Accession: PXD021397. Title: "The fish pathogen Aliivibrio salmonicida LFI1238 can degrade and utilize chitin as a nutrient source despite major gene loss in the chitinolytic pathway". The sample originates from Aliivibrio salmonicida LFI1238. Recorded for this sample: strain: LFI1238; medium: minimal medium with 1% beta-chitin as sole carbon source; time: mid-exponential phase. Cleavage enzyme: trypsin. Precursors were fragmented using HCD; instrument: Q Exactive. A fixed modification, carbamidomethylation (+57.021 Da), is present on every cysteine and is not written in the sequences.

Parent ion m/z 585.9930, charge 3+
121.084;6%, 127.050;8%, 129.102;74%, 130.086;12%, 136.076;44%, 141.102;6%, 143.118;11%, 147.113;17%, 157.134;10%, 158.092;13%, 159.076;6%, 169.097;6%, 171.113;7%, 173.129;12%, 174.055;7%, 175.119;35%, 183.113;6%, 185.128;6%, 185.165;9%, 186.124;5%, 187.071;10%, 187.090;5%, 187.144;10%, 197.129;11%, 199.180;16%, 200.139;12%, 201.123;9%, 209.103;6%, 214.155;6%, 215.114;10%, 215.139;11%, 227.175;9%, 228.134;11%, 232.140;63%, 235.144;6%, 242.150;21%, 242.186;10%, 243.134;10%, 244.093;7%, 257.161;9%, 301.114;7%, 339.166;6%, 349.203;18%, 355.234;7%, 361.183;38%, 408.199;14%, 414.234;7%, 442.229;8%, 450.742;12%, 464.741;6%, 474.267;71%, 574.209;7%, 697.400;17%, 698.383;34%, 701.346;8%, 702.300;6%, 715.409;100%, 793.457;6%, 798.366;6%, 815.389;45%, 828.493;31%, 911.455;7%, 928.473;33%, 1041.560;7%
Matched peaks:
| m/z | ion |
|---|---|
| 175.119 | y1 +R |
| 232.140 | y2 +G |
| 361.183 | y3 +E |
| 474.267 | y4 +L |
| 715.409 | y6 +QL |
| 828.493 | y7 +L |
| 242.186 | b2 +IK |
| 414.234 | b4 +GN(deam) |
| 701.346 | b7 +TGE |
| 815.389 | b8 +N |
| 408.199 | b8 2+ |
| 928.473 | b9 +L |
| 464.741 | b9 2+ |
| 1041.560 | b10 +L |
| 158.092 | y1-NH3 |
| 215.114 | y2-NH3 |
| 697.400 | y6-H2O |
| 349.203 | y6-H2O 2+ |
| 141.102 | b3-H2O 2+ |
| 798.366 | b8-NH3 |
| 911.455 | b9-NH3 |
| 159.076 | internal TG |
| 186.124 | internal KG |
| 187.071 | internal GE |
| 199.180 | internal LL-CO |
| 200.139 | internal NL-CO |
| 214.155 | internal LQ-CO |
| 215.139 | internal LE-CO |
| 227.175 | internal LL |
| 228.134 | internal NL |
| 242.150 | internal LQ |
| 243.134 | internal LE |
| 244.093 | internal EN |
| 301.114 | internal GEN |
| 355.234 | internal LLQ |
Putative peptide: IKGN(deam)TGENLLQLLEGR
Posterior probability: 95%
Also possible: -
Theoretical neutral mass: 1754.9527 Da; Explained intensity: 65%; Bond coverage: 10 of 15; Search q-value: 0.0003; Taxon: Aliivibrio salmonicida; Order taken from the database: I1-K2, G3-N4, T5-E7, Q11-L12